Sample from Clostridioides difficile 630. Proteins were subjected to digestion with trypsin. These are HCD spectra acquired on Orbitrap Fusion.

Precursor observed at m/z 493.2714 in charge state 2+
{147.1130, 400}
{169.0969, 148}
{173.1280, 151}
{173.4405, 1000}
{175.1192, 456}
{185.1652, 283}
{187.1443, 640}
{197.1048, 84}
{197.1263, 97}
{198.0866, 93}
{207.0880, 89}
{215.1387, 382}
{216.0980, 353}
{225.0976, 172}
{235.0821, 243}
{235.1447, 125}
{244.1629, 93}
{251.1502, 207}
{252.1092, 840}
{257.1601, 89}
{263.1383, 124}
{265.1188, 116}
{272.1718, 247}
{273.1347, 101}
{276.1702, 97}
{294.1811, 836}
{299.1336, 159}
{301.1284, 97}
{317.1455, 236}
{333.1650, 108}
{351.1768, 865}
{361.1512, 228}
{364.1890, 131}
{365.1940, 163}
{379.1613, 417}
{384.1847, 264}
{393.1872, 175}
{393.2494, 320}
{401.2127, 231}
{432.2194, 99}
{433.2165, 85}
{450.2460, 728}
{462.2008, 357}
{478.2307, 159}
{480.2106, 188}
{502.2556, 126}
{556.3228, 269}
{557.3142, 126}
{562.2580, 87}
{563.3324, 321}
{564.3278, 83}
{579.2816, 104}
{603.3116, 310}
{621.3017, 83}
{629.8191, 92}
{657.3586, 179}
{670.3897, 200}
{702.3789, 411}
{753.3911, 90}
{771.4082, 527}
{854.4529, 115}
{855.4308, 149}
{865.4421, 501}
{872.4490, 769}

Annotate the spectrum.
147.1130  y1 +K
294.1811  y2 +F
393.2494  y3 +V
657.3586  y5 +TY
771.4082  y6 +N
872.4490  y7 +T
215.1387  b2 +IT
276.1702  y2-H2O
753.3911  y6-H2O
855.4308  y7-NH3
197.1263  b2-H2O
187.1443  a2
299.1336  int TNT-H2O
317.1455  int TNT
361.1512  int NTY-H2O
364.1890  int TYV
379.1613  int NTY
478.2307  int NTYV
480.2106  int TNTY

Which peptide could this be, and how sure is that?
ITNTYVFK, almost certain, 99%
Likely also present: NHVVIFPASHYVTTPER, charge 4, m/z 492.51; its peaks: y1 175.1192, b2 252.1092, b3 351.1768, y3 401.2127, b4 450.2460, b5 563.3324, y5 603.3116, y6 702.3789, y7 865.4421